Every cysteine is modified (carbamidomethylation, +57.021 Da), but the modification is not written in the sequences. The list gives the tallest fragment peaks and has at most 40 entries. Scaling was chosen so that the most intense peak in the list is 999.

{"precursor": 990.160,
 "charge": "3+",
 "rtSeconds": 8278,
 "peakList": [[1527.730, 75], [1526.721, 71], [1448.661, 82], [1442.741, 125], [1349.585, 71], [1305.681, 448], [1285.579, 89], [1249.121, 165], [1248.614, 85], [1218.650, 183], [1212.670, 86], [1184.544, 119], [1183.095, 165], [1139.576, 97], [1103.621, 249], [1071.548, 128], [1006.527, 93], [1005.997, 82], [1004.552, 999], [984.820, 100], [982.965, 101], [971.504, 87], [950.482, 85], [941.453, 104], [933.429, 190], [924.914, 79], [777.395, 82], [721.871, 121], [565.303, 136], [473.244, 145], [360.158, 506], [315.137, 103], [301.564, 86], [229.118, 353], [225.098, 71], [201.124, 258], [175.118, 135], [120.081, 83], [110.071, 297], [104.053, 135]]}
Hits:
#1 DLMLMSHLQDTIQHSDVPTQILYNR 0.99
Modifications: none | Calculated mass: 2967.4583 Da | Bond coverage: 16 of 24 | From protein: Eukaryotic translation initiation factor 3 subunit C (DPMN_006469, A0A9D4MRZ6) | Protein positions: 590-614 | Observed mass: 2967.458 Da | Residues whose order the peaks leave open: D1-L2, H7-L8, I12-Q13, P18-I21, L22-N24
Fragment assignments:
immonium M	104.053
immonium H	110.071
y1	175.118
a2	201.124
internal SH	225.098
b2	229.118
b3	360.158
b4	473.244
y4	565.303
y12^2+	721.871
y13-17^2+	777.395
b16-17^2+	924.914
b16^2+	933.429
b8	941.453
y16^2+	950.482
b17^2+	982.965
y8	1004.552
y17-17^2+	1005.997
y9	1103.621
y19^2+	1139.576
y20^2+	1183.095
b10	1184.544
y10	1218.650
y21^2+	1248.614
y21^2+ isotope	1249.121
b11	1285.579
y11	1305.681
y12	1442.741
b13	1526.721
b13 isotope	1527.730

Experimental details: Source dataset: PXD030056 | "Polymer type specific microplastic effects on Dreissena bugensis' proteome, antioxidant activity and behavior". Derived from Dreissena rostriformis bugensis. Experimental condition: material: digestive gland. Proteins were proteolysed with trypsin. Analysis was carried out on Q Exactive HF-X.